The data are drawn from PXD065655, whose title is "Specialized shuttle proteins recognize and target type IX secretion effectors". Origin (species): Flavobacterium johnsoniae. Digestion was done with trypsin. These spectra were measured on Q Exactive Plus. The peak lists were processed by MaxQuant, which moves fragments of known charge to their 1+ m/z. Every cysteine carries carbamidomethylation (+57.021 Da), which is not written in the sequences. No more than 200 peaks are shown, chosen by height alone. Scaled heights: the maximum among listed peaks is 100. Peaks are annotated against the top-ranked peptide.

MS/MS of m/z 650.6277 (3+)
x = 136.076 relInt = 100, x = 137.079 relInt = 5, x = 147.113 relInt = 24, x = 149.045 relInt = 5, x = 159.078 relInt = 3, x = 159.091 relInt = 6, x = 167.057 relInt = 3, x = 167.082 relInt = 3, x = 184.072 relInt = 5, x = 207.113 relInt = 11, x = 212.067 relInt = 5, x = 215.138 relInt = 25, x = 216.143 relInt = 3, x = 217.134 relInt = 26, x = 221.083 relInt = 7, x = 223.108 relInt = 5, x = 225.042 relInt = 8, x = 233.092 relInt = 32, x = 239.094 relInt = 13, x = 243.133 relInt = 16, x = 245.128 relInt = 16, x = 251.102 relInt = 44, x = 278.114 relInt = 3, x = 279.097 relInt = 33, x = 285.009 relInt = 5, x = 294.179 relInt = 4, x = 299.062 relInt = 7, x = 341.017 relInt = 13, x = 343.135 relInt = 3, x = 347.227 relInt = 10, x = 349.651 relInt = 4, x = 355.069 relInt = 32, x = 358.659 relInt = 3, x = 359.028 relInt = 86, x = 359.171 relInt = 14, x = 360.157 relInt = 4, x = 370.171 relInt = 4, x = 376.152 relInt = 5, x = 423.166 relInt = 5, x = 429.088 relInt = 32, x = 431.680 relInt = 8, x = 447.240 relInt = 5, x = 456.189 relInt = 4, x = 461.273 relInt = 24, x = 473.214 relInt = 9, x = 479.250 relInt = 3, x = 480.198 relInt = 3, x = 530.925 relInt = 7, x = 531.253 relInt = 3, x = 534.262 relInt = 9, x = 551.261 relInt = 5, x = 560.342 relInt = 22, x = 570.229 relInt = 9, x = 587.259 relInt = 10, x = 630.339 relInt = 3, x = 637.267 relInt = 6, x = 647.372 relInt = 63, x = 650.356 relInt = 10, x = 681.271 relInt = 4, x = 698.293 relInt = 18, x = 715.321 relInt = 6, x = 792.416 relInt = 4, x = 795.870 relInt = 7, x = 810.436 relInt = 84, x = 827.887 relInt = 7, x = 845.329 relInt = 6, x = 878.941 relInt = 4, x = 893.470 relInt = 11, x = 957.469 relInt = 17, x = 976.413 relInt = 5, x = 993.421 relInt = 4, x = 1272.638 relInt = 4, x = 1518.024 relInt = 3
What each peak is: 136.076 imm. Y | 137.079 imm. Y 13C | 147.113 y1+ | 217.134 internal-PF-CO | 245.128 internal-PF | 251.102 a2+ | 279.097 b2+ | 343.135 internal-NNN | 347.227 y3+ | 359.171 internal-PFN | 360.157 internal-DPF | 376.152 b3+ | 461.273 y4+ | 473.214 internal-PFNN | 534.262 y9-H2O++ | 560.342 y5+ | 587.259 internal-PFNNN | 630.339 y6-NH3+ | 637.267 b5+ | 647.372 y6+ | 715.321 internal-PFNNNQ | 792.416 y7-H2O+ | 810.436 y7+ | 827.887 y14-NH3++ | 893.470 y8-CH4SO+ | 957.469 y8+ | 993.421 b8+
Call: YDPFNNNQM[Oxidation]YSVNSIK
ID confidence: confident
Mods: oxidation on M9 | Chemical formula: C85H124N22O29S | Monoisotopic mass: 1948.8625 Da | Explained intensity: 55% | Backbone bonds with an ion: 10 of 15 | Source protein: SusC-like TonB-dependent receptor (Fjoh_0403, A5FMY7) | Organism: Flavobacterium johnsoniae | Measured neutral mass: 1948.861 Da